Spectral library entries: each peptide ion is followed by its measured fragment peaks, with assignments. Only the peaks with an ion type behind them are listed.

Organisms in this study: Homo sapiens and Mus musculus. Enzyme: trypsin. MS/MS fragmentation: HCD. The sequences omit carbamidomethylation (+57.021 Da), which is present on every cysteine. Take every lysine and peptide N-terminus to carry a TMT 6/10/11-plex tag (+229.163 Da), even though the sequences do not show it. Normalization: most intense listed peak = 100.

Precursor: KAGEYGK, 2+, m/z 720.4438
230.17 100 tag ion
376.28 21 y1
433.30 8 y2
559.43 11 a1
587.43 28 b1
596.36 8 y3
711.93 7 precursor-17^2+
715.49 5 b3
836.43 5 y6-17
844.53 9 b4
853.46 18 y6
1007.60 5 b5
1064.61 6 b6
Probability: 99%

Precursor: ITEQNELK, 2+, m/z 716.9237
230.17 100 tag ion
315.26 26 a1
343.25 31 b1
376.28 38 y1
444.30 11 b2
489.36 21 y2
545.35 6 a3
573.34 14 b3
618.40 8 y3
673.41 4 a4
701.40 10 b4
707.91 8 precursor-18^2+
708.41 13 precursor-17^2+
732.45 14 y4
815.45 10 b5
843.48 6 y5-17
860.50 8 y5
916.49 6 a6
944.49 20 b6
989.54 8 y6
1057.58 10 b7
1090.59 28 y7
Probability: 99%

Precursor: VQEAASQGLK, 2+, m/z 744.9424
230.17 100 tag ion
301.24 21 a1
329.24 24 b1
376.28 28 y1
457.30 14 b2
489.36 6 y2
546.38 15 y3
558.34 8 a3
586.34 20 b3
629.38 3 a4
657.38 16 b4
674.44 6 y4
700.42 3 a5
728.41 14 b5
736.43 3 precursor-17^2+
761.47 12 y5
815.45 8 b6
903.54 9 y7
943.50 6 b7
1000.52 6 b8
1032.59 3 y8
1143.62 3 y9-17
1160.64 7 y9
Probability: 99%

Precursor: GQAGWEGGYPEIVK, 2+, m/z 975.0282
227.10 13 internal PE
230.17 100 tag ion
287.19 13 b1
376.27 69 y1
387.25 13 a2
415.25 22 b2
458.30 8 a3
475.34 31 y2
486.29 19 b3
543.31 20 b4
588.43 17 y3
701.39 18 a5
729.39 14 b5
814.52 33 y5
823.42 7 y13-17^2+
858.43 17 b6
915.44 8 b7
966.52 6 precursor-17^2+
972.47 22 b8
1091.62 7 y8
1092.62 9 y8 13C
1107.54 15 a9
1108.54 17 a9 13C
1135.54 16 b9
Probability: 99%

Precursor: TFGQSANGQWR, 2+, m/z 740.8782
158.09 17 y1-17
159.09 20 W immonium
175.12 67 y1
230.17 100 tag ion
303.22 14 a1
331.22 36 b1
344.17 16 y2-17
478.28 10 b2
535.31 12 b3
663.36 20 b4
731.88 11 precursor-18^2+
732.37 19 precursor-17^2+
750.39 13 b5
821.44 11 b6
935.47 16 b7
1003.47 14 y9
1150.52 16 y10
Probability: 99%

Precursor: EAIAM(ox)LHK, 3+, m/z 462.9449
110.07 51 H immonium
230.17 99 tag ion
257.17 47 y2^2+
331.22 7 a1
359.21 13 b1
376.28 100 y1
430.25 33 b2
513.33 47 y2
543.33 36 b3
614.37 49 b4
626.42 10 y3
697.41 22 b5-64
761.40 8 b5
Probability: 99%